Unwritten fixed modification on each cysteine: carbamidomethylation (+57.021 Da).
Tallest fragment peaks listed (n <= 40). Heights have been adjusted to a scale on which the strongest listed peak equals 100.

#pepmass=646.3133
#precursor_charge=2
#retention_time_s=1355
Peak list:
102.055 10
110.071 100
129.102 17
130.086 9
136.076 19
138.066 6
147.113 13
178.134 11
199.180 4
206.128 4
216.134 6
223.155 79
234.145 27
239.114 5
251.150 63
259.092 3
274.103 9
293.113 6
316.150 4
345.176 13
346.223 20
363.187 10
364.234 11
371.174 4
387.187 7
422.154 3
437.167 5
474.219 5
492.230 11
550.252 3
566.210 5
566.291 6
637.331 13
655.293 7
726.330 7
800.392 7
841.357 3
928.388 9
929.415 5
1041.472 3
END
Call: HLISDAYEESK
Assignment confidence: 99%
Mods: none
Theoretical neutral mass: 1290.6092 Da
Intensity explained: 92%
Cleavages seen: 9 of 10
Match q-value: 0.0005
Observed mass: 1290.612 Da
Order not shown by the fragments: H1-L2
Fragment matches: 147.113 y1, 234.145 y2, 363.187 y3, 492.230 y4, 655.293 y5, 726.330 y6, 841.357 y7, 928.388 y8, 1041.472 y9, 251.150 b2, 364.234 b3, 566.291 b5, 637.331 b6, 800.392 b7, 129.102 y1-H2O, 130.086 y1-NH3, 216.134 y2-H2O, 345.176 y3-H2O, 474.219 y4-H2O, 346.223 b3-H2O, 223.155 a2, 259.092 internal-EE, 274.103 internal-SDA, 293.113 internal-YE, 316.150 internal-ISD, 387.187 internal-ISDA, 422.154 internal-YEE, 437.167 internal-SDAY, 102.055 E immonium, 110.071 H immonium, 136.076 Y immonium

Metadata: The proteins had been digested by trypsin. For these measurements the instrument was LTQ Orbitrap Velos and fragmentation was done by HCD.